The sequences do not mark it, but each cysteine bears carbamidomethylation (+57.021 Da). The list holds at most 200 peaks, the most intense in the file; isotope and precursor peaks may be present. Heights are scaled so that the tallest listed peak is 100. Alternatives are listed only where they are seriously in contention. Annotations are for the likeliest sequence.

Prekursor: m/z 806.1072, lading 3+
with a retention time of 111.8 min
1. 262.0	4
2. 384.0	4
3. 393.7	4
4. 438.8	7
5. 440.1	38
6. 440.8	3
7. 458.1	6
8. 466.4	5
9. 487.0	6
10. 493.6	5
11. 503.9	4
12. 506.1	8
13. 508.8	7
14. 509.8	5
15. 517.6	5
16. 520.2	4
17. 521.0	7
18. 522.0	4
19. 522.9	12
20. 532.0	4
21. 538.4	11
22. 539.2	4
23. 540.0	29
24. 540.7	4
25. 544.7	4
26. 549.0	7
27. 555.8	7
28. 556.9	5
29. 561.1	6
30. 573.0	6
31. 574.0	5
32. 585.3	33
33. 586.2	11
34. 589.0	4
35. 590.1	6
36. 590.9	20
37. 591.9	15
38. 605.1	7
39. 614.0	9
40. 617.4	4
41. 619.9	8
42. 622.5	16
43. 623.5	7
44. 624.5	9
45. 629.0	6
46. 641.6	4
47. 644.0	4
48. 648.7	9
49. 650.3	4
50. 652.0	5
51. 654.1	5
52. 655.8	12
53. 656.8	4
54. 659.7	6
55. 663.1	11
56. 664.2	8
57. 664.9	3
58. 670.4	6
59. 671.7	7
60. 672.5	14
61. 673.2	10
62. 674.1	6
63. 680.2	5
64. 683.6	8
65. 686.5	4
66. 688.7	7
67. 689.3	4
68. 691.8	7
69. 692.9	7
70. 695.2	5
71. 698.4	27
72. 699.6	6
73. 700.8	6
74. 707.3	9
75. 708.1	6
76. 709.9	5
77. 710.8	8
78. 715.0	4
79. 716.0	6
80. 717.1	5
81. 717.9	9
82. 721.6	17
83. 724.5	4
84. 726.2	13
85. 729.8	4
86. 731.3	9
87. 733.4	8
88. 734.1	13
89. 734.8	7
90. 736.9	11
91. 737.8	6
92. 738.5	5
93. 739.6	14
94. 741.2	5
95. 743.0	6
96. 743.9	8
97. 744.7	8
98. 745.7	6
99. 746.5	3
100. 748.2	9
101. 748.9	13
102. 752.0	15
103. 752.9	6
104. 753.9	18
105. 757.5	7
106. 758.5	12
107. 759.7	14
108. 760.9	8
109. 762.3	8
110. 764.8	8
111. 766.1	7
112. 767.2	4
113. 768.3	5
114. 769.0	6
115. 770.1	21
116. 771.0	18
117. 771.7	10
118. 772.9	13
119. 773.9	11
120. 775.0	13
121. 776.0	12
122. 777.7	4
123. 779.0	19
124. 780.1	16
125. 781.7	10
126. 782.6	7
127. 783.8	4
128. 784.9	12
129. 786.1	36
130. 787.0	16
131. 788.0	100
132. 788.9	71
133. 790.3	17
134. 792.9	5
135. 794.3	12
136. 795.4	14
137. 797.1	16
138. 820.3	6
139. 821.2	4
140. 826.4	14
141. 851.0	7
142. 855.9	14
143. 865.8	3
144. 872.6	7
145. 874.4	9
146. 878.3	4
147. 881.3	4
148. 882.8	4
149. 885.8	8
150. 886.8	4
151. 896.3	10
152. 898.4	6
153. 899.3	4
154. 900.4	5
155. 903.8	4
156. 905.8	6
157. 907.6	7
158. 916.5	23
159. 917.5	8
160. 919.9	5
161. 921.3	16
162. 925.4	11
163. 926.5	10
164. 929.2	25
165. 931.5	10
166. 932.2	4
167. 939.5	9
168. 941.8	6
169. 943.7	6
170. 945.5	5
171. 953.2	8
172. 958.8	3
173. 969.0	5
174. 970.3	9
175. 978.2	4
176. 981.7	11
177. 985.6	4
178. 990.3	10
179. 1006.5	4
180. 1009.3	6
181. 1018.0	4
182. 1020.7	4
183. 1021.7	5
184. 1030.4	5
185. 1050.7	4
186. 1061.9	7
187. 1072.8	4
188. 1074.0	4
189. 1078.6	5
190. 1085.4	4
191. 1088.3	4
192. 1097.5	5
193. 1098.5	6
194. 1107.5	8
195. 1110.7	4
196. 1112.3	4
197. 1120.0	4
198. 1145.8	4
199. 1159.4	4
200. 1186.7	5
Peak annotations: 262.0 -> y2 +DK; 585.3 -> y5 +PLL; 698.4 -> y6 +L; 826.4 -> y7 +Q; 925.4 -> y8 +V; 655.8 -> y13²⁺; 929.2 -> y19²⁺; 1107.5 -> y22²⁺ +LML; 707.3 -> b6; 820.3 -> b7 +I; 921.3 -> b8 +T; 916.5 -> b19²⁺; 586.2 -> y5 M+1; 699.6 -> y6 M+1; 821.2 -> b7 M+1
Ranking:
1. SDLMLFITGGAGGVTAVQLPLLDK | 0.90
PTMs: none; Share of listed intensity explained: 12%; Bond coverage: 11 of 23; Order taken from the database: S1-D2, L3-L5, G9-A11, G12-A16, P20-L22, D23-K24

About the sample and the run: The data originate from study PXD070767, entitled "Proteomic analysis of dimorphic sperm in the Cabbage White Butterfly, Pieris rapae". This one is from Pieris rapae rapae. Conditions of this sample: health: wild-caught adult male. Protein cleavage by trypsin. The measurements used Orbitrap Fusion Lumos as the mass spectrometer and CID for fragmentation. Fragment masses are of low resolution, good to about 0.5 m/z.